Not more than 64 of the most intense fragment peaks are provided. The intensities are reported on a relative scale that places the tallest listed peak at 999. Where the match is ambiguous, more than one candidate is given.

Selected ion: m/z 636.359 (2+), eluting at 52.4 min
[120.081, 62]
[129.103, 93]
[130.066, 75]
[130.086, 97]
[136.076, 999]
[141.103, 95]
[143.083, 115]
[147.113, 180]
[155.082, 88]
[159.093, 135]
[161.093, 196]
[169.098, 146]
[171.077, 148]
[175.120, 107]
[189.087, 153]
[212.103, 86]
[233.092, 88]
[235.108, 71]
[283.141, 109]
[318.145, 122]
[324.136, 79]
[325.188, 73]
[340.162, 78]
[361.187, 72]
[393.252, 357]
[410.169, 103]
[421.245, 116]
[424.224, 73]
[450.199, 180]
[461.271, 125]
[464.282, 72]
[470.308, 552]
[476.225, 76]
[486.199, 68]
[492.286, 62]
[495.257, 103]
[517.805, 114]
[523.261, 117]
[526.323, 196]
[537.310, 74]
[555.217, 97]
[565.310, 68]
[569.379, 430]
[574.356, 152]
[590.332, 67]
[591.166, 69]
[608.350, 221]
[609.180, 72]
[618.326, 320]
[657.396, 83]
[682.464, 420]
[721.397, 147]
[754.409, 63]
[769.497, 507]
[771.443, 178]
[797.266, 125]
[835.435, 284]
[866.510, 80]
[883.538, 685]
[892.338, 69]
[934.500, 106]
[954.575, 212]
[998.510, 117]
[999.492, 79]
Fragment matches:
* 175.12 = y1 +R
* 470.31 = y4 +PVV
* 569.38 = y5 +V
* 682.46 = y6 +I
* 769.50 = y7 +S
* 883.54 = y8 +N
* 954.58 = y9 +A
* 526.32 = y10²⁺ +P
* 318.15 = b3 +YGP
* 866.51 = y8-NH3
* 517.81 = y10-NH3²⁺
* 486.20 = b5-NH3
* 141.10 = internal-PA-CO
* 155.08 = internal-GP
* 169.10 = internal-PA
* 283.14 = internal-PAN
* 340.16 = internal-GPAN
* 136.08 = Imm-Y
Candidate: YGPANSIVPVVR, 99%
Modifications: none
Monoisotopic mass: 1270.7034 Da
Explained intensity: 48%
Bond coverage: 8 of 11
Protein match: DNA, SC012 (AO090012000809, Q2UBZ1)
Organism: Aspergillus oryzae
Neutral mass: 1270.703 Da

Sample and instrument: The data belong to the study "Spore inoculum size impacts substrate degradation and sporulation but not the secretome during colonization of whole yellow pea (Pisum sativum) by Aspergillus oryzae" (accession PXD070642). Species in the dataset: Lathyrus oleraceus and Aspergillus oryzae RIB40. Sample details: material: aqueous extract of colonized pea; time: 7 days; medium: whole yellow pea (solid-state fermentation). The peptides result from digestion with trypsin. Note that the instrument was Orbitrap Exploris 480.